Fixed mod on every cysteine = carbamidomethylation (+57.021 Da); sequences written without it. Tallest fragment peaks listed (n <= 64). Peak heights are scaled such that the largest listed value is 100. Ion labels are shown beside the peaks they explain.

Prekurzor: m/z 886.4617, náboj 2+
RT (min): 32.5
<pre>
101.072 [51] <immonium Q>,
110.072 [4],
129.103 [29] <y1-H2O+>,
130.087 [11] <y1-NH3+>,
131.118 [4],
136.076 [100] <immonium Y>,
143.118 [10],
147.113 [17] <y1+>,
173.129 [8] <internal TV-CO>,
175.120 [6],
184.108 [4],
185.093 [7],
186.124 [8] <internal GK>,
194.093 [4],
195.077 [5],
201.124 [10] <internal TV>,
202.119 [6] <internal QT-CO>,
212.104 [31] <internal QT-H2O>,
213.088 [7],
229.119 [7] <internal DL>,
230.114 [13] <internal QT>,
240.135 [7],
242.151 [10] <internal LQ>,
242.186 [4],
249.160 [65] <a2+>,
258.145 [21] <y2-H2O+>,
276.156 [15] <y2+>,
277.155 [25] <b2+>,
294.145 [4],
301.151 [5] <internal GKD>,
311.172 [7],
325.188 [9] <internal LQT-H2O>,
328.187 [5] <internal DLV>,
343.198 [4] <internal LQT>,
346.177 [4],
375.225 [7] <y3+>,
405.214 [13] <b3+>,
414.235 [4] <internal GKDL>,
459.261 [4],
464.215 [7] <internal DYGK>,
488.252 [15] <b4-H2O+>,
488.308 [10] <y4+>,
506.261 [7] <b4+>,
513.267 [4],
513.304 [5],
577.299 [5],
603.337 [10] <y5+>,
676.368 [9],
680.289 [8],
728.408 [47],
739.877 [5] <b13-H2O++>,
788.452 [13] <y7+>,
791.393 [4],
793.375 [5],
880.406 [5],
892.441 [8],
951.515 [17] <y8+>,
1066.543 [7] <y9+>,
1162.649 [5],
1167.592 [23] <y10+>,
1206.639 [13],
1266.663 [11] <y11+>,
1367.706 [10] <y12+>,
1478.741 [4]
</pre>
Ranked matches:
1) YLQTVTDYGKDLVEK, probability 99%
Modifications: none; Protein: Apolipoprotein A-II (APOA2, P83704); Position in protein: 14-28; Observed mass: 1770.909 Da

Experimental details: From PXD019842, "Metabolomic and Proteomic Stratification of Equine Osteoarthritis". Origin (species): Equus caballus. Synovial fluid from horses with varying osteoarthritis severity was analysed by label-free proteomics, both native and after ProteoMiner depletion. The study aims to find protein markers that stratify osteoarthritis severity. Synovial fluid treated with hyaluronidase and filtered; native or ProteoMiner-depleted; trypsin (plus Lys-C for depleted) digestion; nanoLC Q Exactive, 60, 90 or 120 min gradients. Sample conditions: material: synovial fluid; extract: native (no depletion). Proteolytic enzyme: trypsin. Instrument: Q Exactive.